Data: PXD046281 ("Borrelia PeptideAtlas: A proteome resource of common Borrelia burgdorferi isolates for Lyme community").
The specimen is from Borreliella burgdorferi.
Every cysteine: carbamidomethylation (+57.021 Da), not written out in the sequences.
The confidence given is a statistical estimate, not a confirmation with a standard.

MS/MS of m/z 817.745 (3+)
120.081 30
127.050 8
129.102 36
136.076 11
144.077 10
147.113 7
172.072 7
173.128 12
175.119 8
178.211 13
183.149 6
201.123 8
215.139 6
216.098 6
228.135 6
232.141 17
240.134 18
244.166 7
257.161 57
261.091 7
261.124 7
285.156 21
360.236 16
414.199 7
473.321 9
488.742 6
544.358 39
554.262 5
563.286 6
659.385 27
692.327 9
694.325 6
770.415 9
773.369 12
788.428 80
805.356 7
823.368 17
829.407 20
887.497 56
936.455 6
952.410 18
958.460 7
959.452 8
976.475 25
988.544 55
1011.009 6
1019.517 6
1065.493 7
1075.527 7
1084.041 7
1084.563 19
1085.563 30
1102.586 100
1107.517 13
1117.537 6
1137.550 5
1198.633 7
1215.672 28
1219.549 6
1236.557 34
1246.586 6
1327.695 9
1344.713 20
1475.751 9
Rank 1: no peptide assigned
Neutral mass: 2450.213 Da